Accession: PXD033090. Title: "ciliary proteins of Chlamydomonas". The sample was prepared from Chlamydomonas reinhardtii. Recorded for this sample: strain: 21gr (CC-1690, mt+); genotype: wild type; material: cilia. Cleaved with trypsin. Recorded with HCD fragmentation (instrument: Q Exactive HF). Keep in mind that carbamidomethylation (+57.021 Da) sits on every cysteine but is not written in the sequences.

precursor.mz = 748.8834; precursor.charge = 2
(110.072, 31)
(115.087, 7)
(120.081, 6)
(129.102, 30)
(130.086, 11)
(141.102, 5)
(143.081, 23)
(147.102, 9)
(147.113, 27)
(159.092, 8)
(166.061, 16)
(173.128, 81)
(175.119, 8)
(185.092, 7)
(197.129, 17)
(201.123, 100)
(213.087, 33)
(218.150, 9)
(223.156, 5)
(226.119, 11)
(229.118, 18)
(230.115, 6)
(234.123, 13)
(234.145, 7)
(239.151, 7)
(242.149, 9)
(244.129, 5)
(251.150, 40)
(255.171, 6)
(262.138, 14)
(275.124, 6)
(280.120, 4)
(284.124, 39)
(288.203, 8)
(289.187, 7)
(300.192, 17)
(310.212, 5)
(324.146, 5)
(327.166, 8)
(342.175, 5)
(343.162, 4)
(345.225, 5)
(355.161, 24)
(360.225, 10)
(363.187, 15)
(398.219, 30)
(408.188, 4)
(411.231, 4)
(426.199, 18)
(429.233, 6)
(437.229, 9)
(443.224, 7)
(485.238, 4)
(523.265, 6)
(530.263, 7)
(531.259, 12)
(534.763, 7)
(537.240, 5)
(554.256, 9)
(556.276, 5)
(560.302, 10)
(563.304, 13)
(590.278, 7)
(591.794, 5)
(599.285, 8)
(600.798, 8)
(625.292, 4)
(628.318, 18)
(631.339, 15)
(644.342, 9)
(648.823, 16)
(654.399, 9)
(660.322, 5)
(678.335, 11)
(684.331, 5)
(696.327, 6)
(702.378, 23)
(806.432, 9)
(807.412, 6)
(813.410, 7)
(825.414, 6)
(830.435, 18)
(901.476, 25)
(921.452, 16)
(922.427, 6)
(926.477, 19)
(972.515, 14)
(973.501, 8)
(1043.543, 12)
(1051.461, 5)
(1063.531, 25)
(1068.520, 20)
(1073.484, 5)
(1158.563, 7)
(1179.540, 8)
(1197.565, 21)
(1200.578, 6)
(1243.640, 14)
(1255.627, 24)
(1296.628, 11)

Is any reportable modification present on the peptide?
Modifications to report: none.

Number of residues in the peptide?
The peptide is 13 residues long.

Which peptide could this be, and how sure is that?
SLVEFDKDSLTDK - probable, 90%

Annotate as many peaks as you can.
147.113 is y1 | 262.138 is y2 | 363.187 is y3 | 563.304 is y5 | 678.335 is y6 | 806.432 is y7 | 921.452 is y8 | 1068.520 is y9 | 534.763 is y9(2+) | 1197.565 is y10 | 599.285 is y10(2+) | 1296.628 is y11 | 648.823 is y11(2+) | 201.123 is b2 | 300.192 is b3 | 429.233 is b4 | 129.102 is y1-H2O | 130.086 is y1-NH3 | 244.129 is y2-H2O | 660.322 is y6-H2O | 1179.540 is y10-H2O | 590.278 is y10-H2O(2+) | 173.128 is a2 | 120.081 is imm F